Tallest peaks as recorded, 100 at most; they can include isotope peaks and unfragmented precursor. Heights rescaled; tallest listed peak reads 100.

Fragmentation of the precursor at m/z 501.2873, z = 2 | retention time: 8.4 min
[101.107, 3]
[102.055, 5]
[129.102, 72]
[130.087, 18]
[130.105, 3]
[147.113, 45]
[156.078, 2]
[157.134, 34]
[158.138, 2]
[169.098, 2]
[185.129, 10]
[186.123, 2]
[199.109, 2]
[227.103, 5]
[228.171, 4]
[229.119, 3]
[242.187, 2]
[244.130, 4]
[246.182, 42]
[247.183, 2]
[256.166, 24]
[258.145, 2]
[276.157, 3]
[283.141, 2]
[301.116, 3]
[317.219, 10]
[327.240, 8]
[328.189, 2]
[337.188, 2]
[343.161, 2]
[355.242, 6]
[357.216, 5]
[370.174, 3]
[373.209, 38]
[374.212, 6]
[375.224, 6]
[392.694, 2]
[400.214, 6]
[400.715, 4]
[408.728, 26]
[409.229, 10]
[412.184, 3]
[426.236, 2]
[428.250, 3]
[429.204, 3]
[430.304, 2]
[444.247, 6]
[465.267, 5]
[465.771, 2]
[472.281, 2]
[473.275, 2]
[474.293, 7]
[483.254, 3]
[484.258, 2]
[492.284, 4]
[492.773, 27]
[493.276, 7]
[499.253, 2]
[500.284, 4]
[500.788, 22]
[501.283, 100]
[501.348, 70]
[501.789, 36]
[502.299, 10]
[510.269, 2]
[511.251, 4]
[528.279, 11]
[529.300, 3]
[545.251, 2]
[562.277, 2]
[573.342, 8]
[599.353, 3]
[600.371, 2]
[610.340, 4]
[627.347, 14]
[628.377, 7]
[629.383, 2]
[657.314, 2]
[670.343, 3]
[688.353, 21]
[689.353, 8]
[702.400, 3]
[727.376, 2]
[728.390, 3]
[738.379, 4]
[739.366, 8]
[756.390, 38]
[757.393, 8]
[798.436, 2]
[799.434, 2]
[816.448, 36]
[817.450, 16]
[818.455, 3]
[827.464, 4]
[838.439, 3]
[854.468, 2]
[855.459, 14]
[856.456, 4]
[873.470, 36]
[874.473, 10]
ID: KGNEVVEVK (confidence 99%)
PTMs: none; Formula: C43H76N12O15; Matched intensity: 65%; Bond coverage: 7 of 8; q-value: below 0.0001; From protein: Putative (R)-citramalate synthase CimA (cimA, Q6LYH3); Protein positions: 462-470; Organism: Methanococcus maripaludis; Order not fixed by the main ion series: E4-V5
What each peak is:
101.11 a1
102.06 imm E
129.10 y1-H2O
130.09 y1-NH3
130.11 y1-H2O+i
147.11 y1
169.10 b2-NH3
186.12 b2
228.17 y2-H2O
229.12 int(EV)
246.18 y2
247.18 y2+i
283.14 b3-NH3
301.12 int(GNE)
328.19 int(EVV)
343.16 int(NEV)
357.22 y3-H2O
375.22 y3
400.21 y7-NH3^2
400.72 y7-NH3^2+i
408.73 y7^2
409.23 y7^2+i
412.18 b4-NH3
474.29 y4
492.28 prec-H2O^2
492.77 prec-NH3^2
493.28 prec-NH3^2+i
500.28 a5
501.28 prec^2
501.79 prec^2+i
510.27 b5-H2O
511.25 b5-NH3
528.28 b5
599.35 a6
627.35 b6
702.40 y6
728.39 a7
738.38 b7-H2O
739.37 b7-NH3
756.39 b7
757.39 b7+i
798.44 y7-H2O
799.43 y7-H2O+i
816.45 y7
817.45 y7+i
818.46 y7+2i
827.46 a8
838.44 b8-NH3
855.46 b8
856.46 b8+i
873.47 y8
874.47 y8+i

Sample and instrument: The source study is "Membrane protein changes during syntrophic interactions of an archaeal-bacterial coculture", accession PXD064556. Organisms in this study: Nitratidesulfovibrio vulgaris str. Hildenborough and Methanococcus maripaludis S2. The proteins had been digested by trypsin. How were the spectra acquired? On Orbitrap Exploris 480, using HCD.